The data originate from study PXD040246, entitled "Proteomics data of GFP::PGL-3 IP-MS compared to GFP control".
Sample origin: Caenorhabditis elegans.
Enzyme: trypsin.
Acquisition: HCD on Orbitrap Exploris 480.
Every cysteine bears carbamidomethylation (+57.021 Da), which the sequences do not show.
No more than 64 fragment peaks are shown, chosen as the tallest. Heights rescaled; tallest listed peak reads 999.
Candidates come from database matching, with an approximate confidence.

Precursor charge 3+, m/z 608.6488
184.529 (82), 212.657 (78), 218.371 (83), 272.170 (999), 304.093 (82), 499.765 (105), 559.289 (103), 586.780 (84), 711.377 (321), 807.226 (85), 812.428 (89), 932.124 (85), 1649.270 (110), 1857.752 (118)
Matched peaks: 272.170 y2; 711.377 y6; 559.289 b5; 812.428 y7
Leading candidate: QSPFVTPGPTTPLNDPR (0.90)
Modified residues: none | Calculated mass: 1822.9214 Da | Share of listed intensity explained: 62% | Cleavages seen: 4 of 16 | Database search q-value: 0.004 | Order taken from the database: Q1-V5, T6-T10, P12-D15, P16-R17